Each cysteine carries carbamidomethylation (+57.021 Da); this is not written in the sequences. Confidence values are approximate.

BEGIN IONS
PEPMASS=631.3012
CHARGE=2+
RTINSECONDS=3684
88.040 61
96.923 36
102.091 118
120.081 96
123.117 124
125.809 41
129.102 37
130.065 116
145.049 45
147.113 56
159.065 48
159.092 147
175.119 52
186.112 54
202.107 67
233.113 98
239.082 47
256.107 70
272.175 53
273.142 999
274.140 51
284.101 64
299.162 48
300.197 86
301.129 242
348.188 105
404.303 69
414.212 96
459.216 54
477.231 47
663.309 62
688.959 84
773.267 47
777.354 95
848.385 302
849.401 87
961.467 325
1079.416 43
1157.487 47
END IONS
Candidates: {"NWLANWENSK": "99%"}
Modifications: none
Theoretical neutral mass: 1260.5887 Da
Explained intensity: 38%
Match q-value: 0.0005
Protein match: Replication factor C subunit 1 (RFC1, P38630)
Species: Saccharomyces cerevisiae
Neutral mass: 1260.588 Da
Interpreted peaks:
m/z 147.113: y1 +K
m/z 348.188: y3 +NS
m/z 477.231: y4 +E
m/z 663.309: y5 +W
m/z 777.354: y6 +N
m/z 848.385: y7 +A
m/z 961.467: y8 +L
m/z 301.129: b2 +NW
m/z 414.212: b3 +L
m/z 129.102: y1-H2O
m/z 459.216: y4-H2O
m/z 284.101: b2-NH3
m/z 159.092: imm(W)

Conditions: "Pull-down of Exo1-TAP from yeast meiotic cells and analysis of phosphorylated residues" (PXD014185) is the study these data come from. Species of origin: Saccharomyces cerevisiae. Study of how the Cdc5 kinase phosphorylates the nuclease Exo1 during meiotic recombination in budding yeast. TAP-tagged Exo1 was pulled down from synchronous ndt80-deleted meiotic cells after induction of CDC5, and the gel band was analysed to map phosphorylated residues. The sample: strain: VBD2070; material: meiotic cells; genotype: ndt80 deletion, Exo1-TAP, inducible CDC5; treatment: CDC5 induction; time: 8 h 15 min in meiosis (1 h 15 min after CDC5 induction); medium: sporulation medium; extract: Exo1-TAP pull-down, excised gel band. Protease for the digest: trypsin. The measurements used Q Exactive HF-X as the mass spectrometer and HCD for fragmentation.